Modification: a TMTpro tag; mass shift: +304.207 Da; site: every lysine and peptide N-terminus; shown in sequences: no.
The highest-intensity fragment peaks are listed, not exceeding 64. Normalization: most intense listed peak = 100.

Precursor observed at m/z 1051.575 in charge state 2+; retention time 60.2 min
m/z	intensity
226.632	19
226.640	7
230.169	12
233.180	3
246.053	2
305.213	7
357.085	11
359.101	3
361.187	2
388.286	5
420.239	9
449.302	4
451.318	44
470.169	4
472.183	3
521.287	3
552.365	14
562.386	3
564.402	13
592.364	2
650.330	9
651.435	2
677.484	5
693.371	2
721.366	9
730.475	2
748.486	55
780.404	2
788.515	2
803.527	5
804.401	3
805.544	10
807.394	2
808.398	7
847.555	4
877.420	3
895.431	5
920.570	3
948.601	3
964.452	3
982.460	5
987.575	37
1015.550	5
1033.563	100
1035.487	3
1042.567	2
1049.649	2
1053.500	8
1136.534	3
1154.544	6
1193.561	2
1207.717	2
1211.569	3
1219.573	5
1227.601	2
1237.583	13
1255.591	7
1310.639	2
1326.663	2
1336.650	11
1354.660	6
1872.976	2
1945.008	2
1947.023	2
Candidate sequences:
1. DTEASSSATTVPVTK, probability 99%
Mods: only the fixed ones
Formula: C77[13C]14H154N18[15N]4O33
Calculated monoisotopic mass: 2101.1400 Da
Intensity explained: 48%
Bonds covered: 14 of 14
Source protein: Cardiomyopathy-associated protein 5 (Cmya5, Q70KF4)
Protein positions: 1519-1533
Order taken from the database: none
Explained peaks: 451.318 = y1, 552.365 = y2, 651.435 = y3, 748.486 = y4, 847.555 = y5, 948.601 = y6, 1049.649 = y7, 1207.717 = y9, 420.239 = b1, 521.287 = b2, 650.330 = b3, 721.366 = b4, 808.398 = b5, 895.431 = b6, 982.460 = b7, 1053.500 = b8, 1154.544 = b9, 1255.591 = b10, 1354.660 = b11, 730.475 = y4-H2O, 877.420 = b6-H2O, 964.452 = b7-H2O, 1035.487 = b8-H2O, 1136.534 = b9-H2O, 1237.583 = b10-H2O, 1336.650 = b11-H2O, 693.371 = a4, 780.404 = a5, 1227.601 = a10, 1326.663 = a11, 1042.567 = precursor-H2O++, 305.213 = whole tag

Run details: Organism(s): Mus musculus. The peptides result from digestion with trypsin. Peptides were fragmented with HCD and the spectra were recorded on Orbitrap Exploris 480.